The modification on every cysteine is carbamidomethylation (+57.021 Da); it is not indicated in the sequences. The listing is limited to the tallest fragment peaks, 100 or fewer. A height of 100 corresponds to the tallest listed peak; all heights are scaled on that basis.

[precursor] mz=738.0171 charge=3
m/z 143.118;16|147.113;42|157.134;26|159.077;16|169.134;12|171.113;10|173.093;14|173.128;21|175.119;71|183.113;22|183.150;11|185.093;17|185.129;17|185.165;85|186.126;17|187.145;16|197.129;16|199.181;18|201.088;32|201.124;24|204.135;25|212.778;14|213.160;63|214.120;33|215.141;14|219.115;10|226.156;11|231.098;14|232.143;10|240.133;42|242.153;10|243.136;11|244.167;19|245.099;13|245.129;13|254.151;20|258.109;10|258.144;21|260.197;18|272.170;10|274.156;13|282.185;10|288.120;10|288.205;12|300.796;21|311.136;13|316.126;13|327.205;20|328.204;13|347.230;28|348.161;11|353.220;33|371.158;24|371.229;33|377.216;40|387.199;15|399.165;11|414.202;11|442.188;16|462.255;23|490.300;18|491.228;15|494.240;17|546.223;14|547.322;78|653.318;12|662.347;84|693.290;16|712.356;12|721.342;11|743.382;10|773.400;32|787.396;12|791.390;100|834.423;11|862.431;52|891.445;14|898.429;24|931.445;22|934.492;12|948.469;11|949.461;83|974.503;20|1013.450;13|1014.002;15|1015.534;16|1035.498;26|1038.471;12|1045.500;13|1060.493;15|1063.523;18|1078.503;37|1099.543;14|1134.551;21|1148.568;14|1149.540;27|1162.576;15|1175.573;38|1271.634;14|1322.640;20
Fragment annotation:
  175.119 y1
  377.216 y3
  490.300 y4
  547.322 y5
  662.347 y6
  791.390 y7
  862.431 y8
  949.461 y9
  1078.503 y10
  1149.540 y11
  258.144 b2
  371.229 b3
  787.396 b6
  1134.551 b9
  931.445 y9-H2O
  1060.493 y10-H2O
  240.133 b2-H2O
  353.220 b3-H2O
  898.429 b7-H2O
  1045.500 b8-H2O
  288.120 int AES
  546.223 int PW[+31.9898]TE
  693.290 int PW[+31.9898]TEF
Candidates, best first:
- EKLPW[+31.9898]TEFAESAEDGLTTR 85%
Modifications: dioxidation on W5
Matched intensity: 38%
Cleavages seen: 13 of 18
Source protein: Beta-ureidopropionase (Upb1, Q03248)
Organism: Rattus norvegicus
Measured neutral mass: 2211.029 Da

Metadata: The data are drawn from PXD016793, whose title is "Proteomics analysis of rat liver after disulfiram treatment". The sample under study is from Rattus norvegicus. Conditions of this sample: strain: Sprague-Dawley; material: liver; treatment: none (standard diet alone); dose: 0 mg/kg body weight; medium: standard diet; time: 12 weeks. Peptides were produced with trypsin as the protease. Spectra were acquired by HCD fragmentation; the instrument was Q Exactive.